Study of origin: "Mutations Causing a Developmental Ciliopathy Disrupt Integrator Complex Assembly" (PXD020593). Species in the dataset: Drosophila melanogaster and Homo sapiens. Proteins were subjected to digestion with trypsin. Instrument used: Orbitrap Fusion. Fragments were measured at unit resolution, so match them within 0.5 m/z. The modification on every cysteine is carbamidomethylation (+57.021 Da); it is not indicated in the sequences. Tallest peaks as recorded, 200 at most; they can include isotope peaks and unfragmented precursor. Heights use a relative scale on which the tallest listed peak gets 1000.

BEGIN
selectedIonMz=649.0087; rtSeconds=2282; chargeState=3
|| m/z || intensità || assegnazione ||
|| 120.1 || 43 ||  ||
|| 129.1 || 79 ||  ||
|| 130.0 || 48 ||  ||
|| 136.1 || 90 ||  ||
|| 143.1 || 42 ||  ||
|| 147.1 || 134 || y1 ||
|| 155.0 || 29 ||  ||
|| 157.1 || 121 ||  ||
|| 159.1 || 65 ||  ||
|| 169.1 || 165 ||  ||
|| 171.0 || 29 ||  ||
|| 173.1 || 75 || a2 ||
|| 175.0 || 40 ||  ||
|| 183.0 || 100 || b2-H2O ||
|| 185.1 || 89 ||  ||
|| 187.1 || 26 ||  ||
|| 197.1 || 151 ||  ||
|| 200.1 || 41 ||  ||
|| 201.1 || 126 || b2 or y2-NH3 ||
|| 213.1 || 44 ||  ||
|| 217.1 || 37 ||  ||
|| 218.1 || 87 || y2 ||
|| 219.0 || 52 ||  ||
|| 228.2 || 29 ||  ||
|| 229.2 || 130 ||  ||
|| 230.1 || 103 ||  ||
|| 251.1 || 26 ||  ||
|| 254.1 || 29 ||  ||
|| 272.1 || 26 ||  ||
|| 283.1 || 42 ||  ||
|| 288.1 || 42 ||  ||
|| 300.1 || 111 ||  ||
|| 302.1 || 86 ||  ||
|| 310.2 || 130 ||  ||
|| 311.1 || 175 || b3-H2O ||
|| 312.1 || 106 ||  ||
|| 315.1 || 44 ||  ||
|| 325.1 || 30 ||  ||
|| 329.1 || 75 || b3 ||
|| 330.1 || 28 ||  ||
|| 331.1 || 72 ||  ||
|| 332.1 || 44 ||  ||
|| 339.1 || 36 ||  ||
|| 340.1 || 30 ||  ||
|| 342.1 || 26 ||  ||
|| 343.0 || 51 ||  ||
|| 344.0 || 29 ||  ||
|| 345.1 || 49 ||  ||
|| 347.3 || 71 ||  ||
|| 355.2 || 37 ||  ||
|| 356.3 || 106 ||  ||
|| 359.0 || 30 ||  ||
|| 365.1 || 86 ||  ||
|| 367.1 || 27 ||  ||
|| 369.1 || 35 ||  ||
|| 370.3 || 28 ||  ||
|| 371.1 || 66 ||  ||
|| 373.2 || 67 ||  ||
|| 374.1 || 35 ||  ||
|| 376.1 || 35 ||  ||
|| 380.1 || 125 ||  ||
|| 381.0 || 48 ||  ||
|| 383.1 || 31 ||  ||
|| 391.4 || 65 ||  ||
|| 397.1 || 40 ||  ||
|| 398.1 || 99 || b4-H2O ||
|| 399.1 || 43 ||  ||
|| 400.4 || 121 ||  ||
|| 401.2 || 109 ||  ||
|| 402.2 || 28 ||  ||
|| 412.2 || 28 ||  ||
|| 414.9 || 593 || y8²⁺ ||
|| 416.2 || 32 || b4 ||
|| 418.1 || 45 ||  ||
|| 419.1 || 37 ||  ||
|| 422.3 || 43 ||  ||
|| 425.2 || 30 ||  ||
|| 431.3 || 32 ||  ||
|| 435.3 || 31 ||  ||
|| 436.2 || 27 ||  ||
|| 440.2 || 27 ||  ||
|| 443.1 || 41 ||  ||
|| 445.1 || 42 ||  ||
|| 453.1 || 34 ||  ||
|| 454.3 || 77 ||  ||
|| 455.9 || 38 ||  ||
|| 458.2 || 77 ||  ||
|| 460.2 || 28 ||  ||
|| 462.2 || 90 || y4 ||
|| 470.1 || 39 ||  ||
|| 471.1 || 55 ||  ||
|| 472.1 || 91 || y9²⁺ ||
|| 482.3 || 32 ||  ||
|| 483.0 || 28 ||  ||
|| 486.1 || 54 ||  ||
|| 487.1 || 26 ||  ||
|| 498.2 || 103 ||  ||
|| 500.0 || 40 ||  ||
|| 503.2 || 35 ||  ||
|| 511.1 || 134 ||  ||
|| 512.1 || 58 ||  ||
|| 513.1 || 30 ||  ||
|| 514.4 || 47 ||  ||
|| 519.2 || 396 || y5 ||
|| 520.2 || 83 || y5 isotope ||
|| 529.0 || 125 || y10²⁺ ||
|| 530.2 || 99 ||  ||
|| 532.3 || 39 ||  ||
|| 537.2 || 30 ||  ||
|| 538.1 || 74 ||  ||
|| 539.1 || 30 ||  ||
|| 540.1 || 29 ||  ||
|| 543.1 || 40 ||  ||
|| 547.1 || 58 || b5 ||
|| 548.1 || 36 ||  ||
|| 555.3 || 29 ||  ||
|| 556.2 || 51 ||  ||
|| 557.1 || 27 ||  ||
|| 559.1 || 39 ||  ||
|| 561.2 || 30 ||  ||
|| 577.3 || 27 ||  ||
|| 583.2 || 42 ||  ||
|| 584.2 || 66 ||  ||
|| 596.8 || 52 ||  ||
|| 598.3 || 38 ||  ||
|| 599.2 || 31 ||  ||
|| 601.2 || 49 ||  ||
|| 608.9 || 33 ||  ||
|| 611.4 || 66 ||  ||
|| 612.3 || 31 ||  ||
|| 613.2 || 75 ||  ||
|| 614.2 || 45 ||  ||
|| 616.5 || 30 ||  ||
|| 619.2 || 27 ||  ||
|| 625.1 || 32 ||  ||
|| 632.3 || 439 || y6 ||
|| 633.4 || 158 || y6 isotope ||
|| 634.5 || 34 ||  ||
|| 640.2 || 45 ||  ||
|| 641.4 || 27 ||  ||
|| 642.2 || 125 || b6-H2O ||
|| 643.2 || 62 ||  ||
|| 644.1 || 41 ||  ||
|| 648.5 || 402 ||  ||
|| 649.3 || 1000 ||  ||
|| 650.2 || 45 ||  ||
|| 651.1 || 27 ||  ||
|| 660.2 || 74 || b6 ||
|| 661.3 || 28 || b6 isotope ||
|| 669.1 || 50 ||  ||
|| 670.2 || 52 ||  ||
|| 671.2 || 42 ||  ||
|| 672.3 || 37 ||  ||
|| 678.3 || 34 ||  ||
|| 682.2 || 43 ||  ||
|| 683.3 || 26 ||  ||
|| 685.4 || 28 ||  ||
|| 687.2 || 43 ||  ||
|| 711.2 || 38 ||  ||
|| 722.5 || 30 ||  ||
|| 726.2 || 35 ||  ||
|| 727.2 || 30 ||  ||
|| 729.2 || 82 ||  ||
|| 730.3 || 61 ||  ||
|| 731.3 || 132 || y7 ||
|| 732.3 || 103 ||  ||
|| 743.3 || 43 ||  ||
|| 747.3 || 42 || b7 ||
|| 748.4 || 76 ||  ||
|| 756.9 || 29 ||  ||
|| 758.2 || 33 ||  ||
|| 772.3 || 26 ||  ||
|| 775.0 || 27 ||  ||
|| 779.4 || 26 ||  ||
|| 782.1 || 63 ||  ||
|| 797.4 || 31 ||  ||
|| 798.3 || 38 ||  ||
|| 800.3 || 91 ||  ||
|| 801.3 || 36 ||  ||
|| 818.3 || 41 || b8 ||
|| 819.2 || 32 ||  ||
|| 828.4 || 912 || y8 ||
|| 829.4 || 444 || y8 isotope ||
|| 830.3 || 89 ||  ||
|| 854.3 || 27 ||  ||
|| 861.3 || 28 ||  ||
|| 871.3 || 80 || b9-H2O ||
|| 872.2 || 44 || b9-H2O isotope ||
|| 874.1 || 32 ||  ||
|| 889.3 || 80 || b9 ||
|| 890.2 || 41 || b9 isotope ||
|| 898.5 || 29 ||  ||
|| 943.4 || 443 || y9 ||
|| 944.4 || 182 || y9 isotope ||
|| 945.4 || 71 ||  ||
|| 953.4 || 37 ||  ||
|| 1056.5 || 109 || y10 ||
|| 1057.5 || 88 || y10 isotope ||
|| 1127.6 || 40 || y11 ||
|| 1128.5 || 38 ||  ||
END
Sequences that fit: {"EAQSMISAAIDPVIGMLAK": "99%"}
Elemental formula: C84H145N21O27S2 | Mass error: -0.9 ppm | Share of listed intensity explained: 38% | Protein: Splicing factor SRp54 (Srp54, O61646) | Position in protein: 263-281 | Taxon: Drosophila melanogaster | Precursor neutral mass: 1944.004 Da | Residues the ladder does not order: E1-Q3, M16-L17